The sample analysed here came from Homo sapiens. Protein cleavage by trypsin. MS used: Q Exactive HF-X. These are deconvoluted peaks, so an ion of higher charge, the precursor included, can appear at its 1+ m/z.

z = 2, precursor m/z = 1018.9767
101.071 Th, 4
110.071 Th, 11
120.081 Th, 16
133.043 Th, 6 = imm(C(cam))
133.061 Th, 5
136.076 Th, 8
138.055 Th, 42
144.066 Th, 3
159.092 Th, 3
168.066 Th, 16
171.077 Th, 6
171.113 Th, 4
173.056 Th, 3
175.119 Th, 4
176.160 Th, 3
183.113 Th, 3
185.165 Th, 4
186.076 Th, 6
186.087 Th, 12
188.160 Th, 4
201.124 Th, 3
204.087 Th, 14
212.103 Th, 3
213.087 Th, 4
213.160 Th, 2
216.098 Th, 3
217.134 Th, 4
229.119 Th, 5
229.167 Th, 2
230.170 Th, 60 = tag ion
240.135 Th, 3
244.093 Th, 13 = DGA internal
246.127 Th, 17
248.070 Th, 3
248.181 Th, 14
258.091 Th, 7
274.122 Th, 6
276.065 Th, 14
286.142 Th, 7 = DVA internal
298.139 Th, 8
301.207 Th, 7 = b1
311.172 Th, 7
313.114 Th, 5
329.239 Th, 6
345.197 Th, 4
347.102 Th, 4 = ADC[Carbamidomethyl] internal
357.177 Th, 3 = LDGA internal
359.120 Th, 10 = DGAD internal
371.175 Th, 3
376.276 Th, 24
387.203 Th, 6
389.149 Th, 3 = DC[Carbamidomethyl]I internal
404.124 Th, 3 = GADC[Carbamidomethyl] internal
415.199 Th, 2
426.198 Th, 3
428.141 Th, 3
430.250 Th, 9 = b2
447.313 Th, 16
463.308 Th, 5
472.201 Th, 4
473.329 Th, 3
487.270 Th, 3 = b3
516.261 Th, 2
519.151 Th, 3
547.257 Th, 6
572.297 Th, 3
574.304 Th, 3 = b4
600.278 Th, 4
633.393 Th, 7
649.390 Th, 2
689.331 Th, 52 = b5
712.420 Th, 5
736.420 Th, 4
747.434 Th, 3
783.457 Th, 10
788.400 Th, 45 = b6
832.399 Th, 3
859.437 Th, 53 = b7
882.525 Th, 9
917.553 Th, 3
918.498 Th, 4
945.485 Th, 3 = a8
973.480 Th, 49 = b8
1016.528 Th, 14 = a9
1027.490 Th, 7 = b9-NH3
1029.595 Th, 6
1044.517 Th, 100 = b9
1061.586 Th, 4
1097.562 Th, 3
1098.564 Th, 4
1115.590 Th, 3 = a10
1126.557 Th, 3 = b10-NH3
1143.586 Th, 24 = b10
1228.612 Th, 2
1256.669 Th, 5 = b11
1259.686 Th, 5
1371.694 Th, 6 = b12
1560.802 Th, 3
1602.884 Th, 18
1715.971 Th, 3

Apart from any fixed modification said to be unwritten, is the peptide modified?
Yes. What should be reported: a TMT 6/10/11-plex tag on the N-terminus and carbamidomethylation on C16.

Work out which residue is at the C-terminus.
The residue is methionine (M).

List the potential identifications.
[TMT6plex]-AEGSDVANAVLDGADC[Carbamidomethyl]IM (99%)

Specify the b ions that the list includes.
b1, b2, b3, b4, b5, b6, b7, b8, b9, b10, b11 and b12.

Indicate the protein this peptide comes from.
Pyruvate kinase PKM (PKM, P14618), residues 343 to 360.